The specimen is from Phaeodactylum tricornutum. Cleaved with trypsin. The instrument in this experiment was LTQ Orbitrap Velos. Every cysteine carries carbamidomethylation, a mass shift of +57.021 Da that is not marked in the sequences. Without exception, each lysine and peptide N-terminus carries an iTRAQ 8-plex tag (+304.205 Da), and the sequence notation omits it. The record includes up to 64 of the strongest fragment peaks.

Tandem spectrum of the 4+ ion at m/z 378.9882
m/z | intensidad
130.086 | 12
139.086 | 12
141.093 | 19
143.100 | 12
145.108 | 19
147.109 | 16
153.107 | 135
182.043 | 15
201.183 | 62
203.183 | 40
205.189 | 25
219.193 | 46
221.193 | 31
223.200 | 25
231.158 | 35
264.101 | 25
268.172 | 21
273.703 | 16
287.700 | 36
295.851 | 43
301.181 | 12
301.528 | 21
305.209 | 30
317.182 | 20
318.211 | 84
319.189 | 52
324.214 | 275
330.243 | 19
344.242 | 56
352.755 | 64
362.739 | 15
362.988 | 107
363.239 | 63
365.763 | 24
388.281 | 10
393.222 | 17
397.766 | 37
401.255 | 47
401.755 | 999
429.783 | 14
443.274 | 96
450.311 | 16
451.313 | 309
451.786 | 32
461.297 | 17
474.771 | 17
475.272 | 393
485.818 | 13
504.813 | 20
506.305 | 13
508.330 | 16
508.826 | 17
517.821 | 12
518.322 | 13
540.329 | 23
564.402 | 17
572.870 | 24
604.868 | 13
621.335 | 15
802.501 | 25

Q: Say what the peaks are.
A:
401.755  b4++
475.272  b5++
451.313  y1
362.988  p-CH4SO++++
363.239  p-CH4SO++++ iso1
344.242  b3++
287.700  b2++
231.158  b1++
305.209  whole tag
802.501  b4
564.402  y2

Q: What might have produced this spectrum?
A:
  RILDM(ox)IK | near certain, 99%